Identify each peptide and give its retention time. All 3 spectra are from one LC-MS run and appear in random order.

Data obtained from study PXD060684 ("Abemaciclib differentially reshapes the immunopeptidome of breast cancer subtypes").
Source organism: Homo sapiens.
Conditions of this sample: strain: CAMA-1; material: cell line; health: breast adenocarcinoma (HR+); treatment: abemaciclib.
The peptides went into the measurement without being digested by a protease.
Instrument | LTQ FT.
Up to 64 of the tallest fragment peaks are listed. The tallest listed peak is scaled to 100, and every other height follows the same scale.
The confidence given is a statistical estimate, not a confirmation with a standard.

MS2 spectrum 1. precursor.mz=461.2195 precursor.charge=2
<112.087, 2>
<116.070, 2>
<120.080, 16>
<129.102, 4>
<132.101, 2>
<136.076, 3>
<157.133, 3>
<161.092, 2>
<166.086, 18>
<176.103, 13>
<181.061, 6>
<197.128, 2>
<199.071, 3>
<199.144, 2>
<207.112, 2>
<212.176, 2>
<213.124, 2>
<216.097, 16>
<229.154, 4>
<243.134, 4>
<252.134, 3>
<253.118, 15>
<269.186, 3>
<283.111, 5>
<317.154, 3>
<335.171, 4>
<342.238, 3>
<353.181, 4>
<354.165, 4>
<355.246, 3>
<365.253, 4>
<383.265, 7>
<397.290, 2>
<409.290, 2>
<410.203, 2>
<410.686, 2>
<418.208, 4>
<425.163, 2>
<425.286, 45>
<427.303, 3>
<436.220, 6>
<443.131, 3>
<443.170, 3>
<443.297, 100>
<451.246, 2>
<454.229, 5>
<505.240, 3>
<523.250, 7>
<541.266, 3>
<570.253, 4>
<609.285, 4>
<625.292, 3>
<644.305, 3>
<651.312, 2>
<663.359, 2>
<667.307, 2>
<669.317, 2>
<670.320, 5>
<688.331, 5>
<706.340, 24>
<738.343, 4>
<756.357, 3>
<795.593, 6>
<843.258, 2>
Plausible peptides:
1. SQPPGTTSF, probability 99%
Assigned peaks: [(120.08, "immonium F"), (166.09, "y1"), (199.07, "b2-NH3"), (216.10, "b2"), (252.13, "int(PPG)"), (253.12, "y2"), (353.18, "int(PPGT)"), (354.17, "y3"), (410.20, "b4"), (454.23, "int(PPGTT)"), (609.29, "y6"), (651.31, "b7-H2O"), (669.32, "b7"), (688.33, "y7-H2O"), (706.34, "y7"), (738.34, "b8-H2O"), (756.36, "b8")]
Recorded at 44.4 min

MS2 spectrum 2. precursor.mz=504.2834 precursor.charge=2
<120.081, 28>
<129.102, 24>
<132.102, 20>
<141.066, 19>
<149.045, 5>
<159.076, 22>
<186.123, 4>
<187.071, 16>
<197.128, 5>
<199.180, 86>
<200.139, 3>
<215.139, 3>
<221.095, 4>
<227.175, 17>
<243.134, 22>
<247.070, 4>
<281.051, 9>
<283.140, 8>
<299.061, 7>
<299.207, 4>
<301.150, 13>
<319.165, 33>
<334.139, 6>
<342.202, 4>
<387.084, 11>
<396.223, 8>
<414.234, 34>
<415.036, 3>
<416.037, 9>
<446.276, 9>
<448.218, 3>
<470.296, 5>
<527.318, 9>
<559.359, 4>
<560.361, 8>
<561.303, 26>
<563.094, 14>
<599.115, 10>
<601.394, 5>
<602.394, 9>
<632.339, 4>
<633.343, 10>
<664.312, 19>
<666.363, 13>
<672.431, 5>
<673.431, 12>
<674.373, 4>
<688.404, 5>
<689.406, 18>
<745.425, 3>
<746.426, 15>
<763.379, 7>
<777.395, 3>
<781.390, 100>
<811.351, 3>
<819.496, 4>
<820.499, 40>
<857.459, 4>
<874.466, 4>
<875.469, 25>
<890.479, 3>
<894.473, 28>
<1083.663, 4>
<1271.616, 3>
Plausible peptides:
1. IIDGKIFCV, probability 99%
Assigned peaks: [(120.08, "immonium F"), (199.18, "a2"), (221.10, "y2"), (227.18, "b2"), (299.21, "int(GKI)"), (301.15, "int(DGK)"), (342.20, "b3"), (414.23, "int(IDGK)"), (446.28, "int(GKIF)"), (527.32, "b5"), (666.36, "y6"), (763.38, "y7-H2O"), (781.39, "y7"), (890.48, "b8"), (894.47, "y8")]
Recorded at 91.9 min

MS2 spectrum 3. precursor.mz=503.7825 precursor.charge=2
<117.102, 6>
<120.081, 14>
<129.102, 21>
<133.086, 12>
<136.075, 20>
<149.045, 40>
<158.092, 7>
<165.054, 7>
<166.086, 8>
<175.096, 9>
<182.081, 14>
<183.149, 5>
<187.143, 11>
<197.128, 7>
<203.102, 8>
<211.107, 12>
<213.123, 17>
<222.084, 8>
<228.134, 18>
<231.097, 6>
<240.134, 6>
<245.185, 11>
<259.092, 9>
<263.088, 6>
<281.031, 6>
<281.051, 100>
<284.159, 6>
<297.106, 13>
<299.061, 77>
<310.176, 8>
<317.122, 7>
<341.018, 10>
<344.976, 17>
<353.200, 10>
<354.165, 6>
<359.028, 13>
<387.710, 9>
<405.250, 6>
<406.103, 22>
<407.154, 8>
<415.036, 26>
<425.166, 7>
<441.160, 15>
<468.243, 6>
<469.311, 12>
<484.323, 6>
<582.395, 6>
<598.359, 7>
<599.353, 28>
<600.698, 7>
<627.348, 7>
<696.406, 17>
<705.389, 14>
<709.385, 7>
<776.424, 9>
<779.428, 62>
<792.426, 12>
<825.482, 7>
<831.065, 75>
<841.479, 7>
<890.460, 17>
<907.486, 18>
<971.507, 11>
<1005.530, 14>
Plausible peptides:
1. VQKILQDY, probability 99%
Assigned peaks: [(136.08, "immonium Y"), (182.08, "y1"), (211.11, "b2-NH3"), (228.13, "b2"), (297.11, "y2"), (407.15, "y3-H2O"), (425.17, "y3"), (469.31, "b4"), (582.40, "b5"), (779.43, "y6"), (825.48, "b7"), (890.46, "y7-NH3"), (907.49, "y7")]
Recorded at 52.5 min